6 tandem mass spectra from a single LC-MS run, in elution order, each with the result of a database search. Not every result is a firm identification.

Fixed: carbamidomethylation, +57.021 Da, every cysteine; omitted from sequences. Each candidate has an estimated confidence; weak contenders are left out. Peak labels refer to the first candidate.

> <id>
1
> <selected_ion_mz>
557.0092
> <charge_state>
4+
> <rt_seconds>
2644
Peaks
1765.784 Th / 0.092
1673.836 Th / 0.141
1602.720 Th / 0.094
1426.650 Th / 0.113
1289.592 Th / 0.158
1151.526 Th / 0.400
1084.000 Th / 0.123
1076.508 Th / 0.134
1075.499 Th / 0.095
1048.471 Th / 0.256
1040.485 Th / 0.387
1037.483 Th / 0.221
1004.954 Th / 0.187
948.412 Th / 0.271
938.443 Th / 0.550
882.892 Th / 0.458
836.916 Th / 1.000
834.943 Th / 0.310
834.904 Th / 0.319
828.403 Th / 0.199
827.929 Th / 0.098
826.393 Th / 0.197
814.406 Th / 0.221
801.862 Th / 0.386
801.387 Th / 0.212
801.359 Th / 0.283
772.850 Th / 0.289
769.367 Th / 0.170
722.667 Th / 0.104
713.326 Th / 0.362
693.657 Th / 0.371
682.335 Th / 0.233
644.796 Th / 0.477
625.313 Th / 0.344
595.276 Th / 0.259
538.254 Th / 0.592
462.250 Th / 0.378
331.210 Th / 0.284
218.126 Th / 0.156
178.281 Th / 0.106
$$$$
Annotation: no assignments
Proposed sequence: unidentified

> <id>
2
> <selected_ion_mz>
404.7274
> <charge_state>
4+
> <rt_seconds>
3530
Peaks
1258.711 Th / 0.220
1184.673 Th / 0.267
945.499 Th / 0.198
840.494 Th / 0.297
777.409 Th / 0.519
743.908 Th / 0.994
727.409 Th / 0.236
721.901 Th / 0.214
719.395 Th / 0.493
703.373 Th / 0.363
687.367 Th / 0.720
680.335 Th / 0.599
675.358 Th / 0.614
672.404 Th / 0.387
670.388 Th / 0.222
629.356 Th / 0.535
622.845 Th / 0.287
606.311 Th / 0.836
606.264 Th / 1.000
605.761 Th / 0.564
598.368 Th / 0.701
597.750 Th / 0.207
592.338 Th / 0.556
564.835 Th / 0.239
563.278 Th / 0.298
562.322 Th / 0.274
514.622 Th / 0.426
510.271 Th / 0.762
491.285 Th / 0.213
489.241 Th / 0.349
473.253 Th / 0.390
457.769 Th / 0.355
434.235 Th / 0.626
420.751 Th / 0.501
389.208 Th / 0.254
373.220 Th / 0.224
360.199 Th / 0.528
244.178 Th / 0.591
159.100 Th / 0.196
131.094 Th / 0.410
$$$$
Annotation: no assignments
Proposed sequence: no reliable match

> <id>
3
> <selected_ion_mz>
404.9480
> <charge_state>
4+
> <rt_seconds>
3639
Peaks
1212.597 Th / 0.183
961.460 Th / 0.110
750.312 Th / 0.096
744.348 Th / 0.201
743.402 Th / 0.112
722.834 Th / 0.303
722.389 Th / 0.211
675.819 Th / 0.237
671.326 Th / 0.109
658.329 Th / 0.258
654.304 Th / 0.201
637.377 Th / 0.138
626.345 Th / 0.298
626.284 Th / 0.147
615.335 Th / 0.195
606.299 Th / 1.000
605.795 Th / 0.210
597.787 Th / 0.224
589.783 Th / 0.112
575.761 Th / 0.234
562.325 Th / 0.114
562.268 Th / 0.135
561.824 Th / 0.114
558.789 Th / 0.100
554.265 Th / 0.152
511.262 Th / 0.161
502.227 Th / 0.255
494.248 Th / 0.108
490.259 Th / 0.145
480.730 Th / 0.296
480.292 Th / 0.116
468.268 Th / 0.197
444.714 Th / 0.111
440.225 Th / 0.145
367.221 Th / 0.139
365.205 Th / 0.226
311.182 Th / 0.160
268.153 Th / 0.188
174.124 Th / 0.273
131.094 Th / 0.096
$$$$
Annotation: z6 at 615.34
Proposed sequence: AAWGELDAGDTGARAR
Estimated confidence: speculative
Next best: none close

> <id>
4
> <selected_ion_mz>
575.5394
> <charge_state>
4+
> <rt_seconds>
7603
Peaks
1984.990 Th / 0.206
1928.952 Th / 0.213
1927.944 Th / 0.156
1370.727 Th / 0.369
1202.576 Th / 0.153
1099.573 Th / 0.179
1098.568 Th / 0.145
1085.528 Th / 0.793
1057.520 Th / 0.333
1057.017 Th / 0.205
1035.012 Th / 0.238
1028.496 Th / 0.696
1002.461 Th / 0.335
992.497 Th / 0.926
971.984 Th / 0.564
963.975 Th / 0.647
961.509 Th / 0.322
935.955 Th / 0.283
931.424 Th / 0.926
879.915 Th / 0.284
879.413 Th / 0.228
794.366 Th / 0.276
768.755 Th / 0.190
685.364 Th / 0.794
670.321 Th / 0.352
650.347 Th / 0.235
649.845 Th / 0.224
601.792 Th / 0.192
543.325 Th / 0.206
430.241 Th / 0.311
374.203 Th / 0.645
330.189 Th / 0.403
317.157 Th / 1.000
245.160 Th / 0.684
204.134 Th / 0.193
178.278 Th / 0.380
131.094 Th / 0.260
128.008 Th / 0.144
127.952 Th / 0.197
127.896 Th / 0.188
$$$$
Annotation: no assignments
Proposed sequence: no confident match

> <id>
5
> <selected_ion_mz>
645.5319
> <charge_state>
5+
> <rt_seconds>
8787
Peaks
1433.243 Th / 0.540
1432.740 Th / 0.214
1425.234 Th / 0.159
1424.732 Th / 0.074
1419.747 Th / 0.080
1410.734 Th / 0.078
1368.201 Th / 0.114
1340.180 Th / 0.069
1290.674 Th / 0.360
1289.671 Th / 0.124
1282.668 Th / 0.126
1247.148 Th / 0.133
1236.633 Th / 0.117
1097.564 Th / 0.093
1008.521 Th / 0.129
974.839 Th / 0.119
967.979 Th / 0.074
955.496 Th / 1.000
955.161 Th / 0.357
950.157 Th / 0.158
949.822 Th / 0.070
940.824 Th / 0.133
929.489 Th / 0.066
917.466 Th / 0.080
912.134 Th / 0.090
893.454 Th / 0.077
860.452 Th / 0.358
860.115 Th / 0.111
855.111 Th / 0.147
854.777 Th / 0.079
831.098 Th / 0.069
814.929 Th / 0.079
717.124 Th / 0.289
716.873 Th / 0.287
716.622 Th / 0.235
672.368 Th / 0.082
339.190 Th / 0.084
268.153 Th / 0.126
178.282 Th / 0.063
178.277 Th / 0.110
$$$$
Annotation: no assignments
Proposed sequence: none found

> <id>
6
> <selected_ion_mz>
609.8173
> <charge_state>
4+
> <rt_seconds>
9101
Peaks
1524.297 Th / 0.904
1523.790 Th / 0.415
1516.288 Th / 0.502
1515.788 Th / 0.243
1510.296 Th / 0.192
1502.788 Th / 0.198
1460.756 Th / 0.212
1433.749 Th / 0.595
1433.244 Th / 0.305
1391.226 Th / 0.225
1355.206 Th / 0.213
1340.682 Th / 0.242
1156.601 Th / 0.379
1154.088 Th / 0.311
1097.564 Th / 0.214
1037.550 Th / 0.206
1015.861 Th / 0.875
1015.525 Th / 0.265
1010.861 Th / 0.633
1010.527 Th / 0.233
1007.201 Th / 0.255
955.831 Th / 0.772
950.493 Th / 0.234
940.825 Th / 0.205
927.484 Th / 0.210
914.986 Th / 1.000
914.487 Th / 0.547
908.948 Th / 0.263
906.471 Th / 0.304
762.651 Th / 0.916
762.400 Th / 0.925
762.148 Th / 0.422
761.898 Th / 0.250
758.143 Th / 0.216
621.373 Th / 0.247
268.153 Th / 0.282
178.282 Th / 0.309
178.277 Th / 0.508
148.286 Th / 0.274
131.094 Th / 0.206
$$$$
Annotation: no assignments
Proposed sequence: no reliable match

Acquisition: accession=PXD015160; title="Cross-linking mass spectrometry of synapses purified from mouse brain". The specimen is from Mus musculus. Recorded for this sample: material: hippocampal synaptosomes; treatment: DSSO cross-linking. The proteins underwent trypsin digestion. How were the spectra acquired? On LTQ Orbitrap, using ETD.